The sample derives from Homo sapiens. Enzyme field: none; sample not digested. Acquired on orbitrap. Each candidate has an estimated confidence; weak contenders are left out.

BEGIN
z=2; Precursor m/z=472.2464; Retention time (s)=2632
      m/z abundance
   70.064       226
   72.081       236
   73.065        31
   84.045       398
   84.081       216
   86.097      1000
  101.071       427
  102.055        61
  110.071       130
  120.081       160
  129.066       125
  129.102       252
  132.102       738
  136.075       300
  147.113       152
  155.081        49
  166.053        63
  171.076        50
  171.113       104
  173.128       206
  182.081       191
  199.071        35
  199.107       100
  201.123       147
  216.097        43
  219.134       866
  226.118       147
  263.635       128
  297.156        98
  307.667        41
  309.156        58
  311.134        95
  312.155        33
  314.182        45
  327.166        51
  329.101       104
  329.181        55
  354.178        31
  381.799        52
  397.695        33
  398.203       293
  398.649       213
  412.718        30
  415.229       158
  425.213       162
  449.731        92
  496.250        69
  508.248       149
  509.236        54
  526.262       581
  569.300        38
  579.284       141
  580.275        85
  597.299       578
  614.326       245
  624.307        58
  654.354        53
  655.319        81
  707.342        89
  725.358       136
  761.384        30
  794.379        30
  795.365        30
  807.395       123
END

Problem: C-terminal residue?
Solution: Leucine or isoleucine (L/I)

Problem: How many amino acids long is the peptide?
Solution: Number of residues: 9.

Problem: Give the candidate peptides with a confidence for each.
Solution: TPQAQAQSL
Match probability: 0.99

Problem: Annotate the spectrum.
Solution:
mz,ion
70.064,P immonium
84.045,Q-17 immonium
86.097,L/I immonium
101.071,Q immonium
132.102,y1
171.113,a2
199.107,b2
201.123,y2-18
216.097,internal-QS
219.134,y2
226.118,internal-PQ
297.156,internal-PQA
309.156,b3-18
327.166,b3
329.181,y3-18
398.203,b4
425.213,internal-PQAQ
496.250,internal-PQAQA
508.248,b5-18
509.236,b5-17
526.262,b5
569.300,a6
579.284,b6-18
580.275,b6-17
597.299,b6
624.307,internal-PQAQAQ
707.342,b7-18
725.358,b7
794.379,b8-18
795.365,b8-17